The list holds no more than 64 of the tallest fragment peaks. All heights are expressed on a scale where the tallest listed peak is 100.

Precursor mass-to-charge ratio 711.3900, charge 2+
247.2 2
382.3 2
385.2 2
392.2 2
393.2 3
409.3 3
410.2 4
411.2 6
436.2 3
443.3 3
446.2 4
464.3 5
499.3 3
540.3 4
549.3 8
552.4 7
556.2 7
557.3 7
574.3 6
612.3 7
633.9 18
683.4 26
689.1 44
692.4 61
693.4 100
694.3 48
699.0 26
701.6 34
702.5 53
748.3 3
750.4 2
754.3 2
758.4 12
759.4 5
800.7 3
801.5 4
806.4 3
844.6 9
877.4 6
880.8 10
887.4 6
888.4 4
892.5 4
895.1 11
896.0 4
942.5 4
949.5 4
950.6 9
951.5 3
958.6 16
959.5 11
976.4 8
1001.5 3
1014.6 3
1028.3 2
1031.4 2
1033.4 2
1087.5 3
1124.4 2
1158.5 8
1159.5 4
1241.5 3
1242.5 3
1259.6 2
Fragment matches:
758.4  y8
887.4  y9
958.6  y10
1087.5  y11
1158.5  y12
464.3  b4
806.4  b8
877.4  b9
976.4  b10
1241.5  b13
247.2  b2-NH3
436.2  a4
702.5  p-H2O(2+)
759.4  y8+i
888.4  y9+i
1159.5  y12+i
1242.5  b13+i
What it could be:
1. TR[Label:13C(6)]AEAEAAAVHGAR[Label:13C(6)] (90%)
Molecular formula: C45[13C]12H96N22O20
Theoretical neutral mass: 1420.7574 Da
Precursor mass error: +5.7 ppm
Explained intensity: 21%
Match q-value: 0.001
From protein: RNA-binding protein 26 (RBM26, Q5T8P6)
Observed mass: 1420.765 Da
Stretches of unproven order: T1-R2, H11-A13

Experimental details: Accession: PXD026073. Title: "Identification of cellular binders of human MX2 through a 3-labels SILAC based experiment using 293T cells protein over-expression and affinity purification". The origin of the sample is Homo sapiens. The study searches for cellular proteins that bind the interferon-induced antiviral protein MX2 in human 293T cells. Tagged MX2, MX1, the MX2 R11-13A mutant, GFP or GFP fused to the MX2 amino-terminal domain, or empty vector were over-expressed in cells labelled by 3-plex SILAC, affinity purified, pooled and compared by binding protein ratios. Sample conditions: strain: 293T; material: cell lysate; extract: streptavidin affinity purification. Digestion was done with trypsin. Instrument for these spectra: LTQ Orbitrap Velos. Fragment masses are of low resolution, good to about 0.5 m/z.